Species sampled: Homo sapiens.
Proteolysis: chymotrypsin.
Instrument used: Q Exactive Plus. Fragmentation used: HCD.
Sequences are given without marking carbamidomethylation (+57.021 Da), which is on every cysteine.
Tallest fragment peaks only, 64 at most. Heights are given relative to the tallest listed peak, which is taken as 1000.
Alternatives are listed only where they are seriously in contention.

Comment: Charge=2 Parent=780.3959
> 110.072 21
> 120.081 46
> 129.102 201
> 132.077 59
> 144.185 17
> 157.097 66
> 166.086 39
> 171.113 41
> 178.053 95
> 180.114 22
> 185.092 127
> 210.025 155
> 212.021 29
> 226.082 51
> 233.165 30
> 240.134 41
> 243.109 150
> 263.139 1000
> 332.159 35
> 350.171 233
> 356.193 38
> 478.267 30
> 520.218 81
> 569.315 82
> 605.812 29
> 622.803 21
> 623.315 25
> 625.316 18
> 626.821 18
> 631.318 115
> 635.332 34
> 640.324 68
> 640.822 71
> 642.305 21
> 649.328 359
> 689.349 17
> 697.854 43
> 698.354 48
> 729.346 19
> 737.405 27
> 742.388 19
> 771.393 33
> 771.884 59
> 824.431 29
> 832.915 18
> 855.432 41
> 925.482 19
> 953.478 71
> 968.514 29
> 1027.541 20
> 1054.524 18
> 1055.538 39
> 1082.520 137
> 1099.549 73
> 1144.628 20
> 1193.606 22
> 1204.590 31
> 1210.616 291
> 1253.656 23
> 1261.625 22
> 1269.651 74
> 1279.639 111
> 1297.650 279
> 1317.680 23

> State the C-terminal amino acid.
The residue is phenylalanine (F).

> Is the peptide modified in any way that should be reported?
None to report.

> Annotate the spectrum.
120.081 = F immonium, 157.097 = int(SP-CO), 166.086 = y1, 171.113 = int(LG), 185.092 = int(SP), 226.082 = b2-NH3, 243.109 = b2, 263.139 = y2, 332.159 = y3-H2O, 350.171 = y3, 356.193 = b3, 478.267 = y4, 569.315 = b5, 605.812 = b11 2+, 640.324 = b12-H2O 2+, 640.822 = b12-H2O 2+ isotope, 642.305 = int(PASEEK), 649.328 = b12 2+, 697.854 = b13 2+, 698.354 = b13 2+ isotope, 737.405 = b7, 771.393 = precursor-H2O 2+, 771.884 = precursor-NH3 2+, 824.431 = b8, 925.482 = a9, 953.478 = b9, 1054.524 = a10, 1082.520 = b10, 1204.590 = y11, 1210.616 = b11, 1269.651 = a12, 1279.639 = b12-H2O, 1297.650 = b12, 1317.680 = y12

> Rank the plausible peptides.
  NQLGRPASEEKSPF, 99%